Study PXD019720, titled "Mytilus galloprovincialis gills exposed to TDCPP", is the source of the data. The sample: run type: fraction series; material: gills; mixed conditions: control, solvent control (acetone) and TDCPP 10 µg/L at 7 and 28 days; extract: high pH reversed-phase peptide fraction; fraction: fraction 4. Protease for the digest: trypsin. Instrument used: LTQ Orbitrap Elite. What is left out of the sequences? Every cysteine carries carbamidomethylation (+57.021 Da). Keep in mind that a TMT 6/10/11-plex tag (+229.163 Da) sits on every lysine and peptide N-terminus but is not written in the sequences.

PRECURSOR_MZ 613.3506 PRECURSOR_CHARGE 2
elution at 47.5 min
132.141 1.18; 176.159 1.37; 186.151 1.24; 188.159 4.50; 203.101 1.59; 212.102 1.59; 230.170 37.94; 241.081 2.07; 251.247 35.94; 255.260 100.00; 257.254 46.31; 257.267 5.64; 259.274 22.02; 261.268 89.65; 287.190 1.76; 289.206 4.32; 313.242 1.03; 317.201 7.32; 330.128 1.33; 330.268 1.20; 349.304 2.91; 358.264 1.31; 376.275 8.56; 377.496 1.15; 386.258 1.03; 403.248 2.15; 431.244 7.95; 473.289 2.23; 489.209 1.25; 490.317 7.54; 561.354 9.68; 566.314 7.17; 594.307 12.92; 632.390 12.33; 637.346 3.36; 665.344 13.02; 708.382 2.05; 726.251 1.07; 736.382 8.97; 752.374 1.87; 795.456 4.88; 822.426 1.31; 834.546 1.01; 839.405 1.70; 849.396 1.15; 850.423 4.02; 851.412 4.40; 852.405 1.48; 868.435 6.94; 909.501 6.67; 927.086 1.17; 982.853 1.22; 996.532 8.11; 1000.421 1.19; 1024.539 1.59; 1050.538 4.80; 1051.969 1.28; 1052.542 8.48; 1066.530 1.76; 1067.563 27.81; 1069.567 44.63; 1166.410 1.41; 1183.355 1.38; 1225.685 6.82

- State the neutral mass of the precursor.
  M = (m/z − 1.00728) × 2 = 1224.687 Da.

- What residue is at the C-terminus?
  K, that is, lysine.

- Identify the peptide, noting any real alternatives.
  SNYAANK - near certain

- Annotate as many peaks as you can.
    230.170 tag ion
  289.206 a1
  317.201 b1
  358.264 y1-H2O
  376.275 y1
  403.248 a2
  431.244 b2
  473.289 y2-NH3
  490.317 y2
  561.354 y3
  566.314 a3
  594.307 b3
  632.390 y4
  637.346 a4
  665.344 b4
  708.382 a5
  736.382 b5
  795.456 y5
  822.426 a6
  850.423 b6
  909.501 y6
  1225.685 precursor

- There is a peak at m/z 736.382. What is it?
  The peak at m/z 736.382 is assigned to b5, which represents the first 5 residues (SNYAA), charge 1+.